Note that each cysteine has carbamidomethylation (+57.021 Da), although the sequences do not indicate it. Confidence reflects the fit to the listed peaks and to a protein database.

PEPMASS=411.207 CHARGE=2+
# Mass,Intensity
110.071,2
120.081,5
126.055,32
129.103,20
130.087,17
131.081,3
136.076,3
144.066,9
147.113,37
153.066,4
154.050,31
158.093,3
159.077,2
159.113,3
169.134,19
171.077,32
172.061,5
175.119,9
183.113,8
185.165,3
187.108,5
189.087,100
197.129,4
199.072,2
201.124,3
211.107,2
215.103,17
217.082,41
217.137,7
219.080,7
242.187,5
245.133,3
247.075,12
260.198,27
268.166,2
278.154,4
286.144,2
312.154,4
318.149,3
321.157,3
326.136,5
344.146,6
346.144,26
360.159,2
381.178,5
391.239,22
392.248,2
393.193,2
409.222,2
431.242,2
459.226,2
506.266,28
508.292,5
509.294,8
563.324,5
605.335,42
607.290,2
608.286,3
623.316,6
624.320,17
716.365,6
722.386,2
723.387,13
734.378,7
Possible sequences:
1. SEVDMLK, 99%
Modified residues: none
Matched intensity: 62%
Bond coverage: 6 of 6
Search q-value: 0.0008
Stretches of unproven order: none
Identified fragments: 147.113 y1, 260.198 y2, 391.239 y3, 506.266 y4, 605.335 y5, 734.378 y6, 217.082 b2, 129.103 y1-H2O, 130.087 y1-NH3, 242.187 y2-H2O, 716.365 y6-H2O, 199.072 b2-H2O, 189.087 a2, 187.108 VD-CO internal, 215.103 VD internal, 217.137 ML-CO internal, 219.080 DM-CO internal, 245.133 ML internal, 247.075 DM internal, 326.136 EVD-H2O internal, 344.146 EVD internal, 346.144 VDM internal, 360.159 DML internal, 459.226 VDML internal

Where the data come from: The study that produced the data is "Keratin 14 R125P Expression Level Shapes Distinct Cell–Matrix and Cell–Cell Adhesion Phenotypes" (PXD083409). Taxon: Homo sapiens. Proteins were digested with trypsin. Acquired on Q Exactive HF.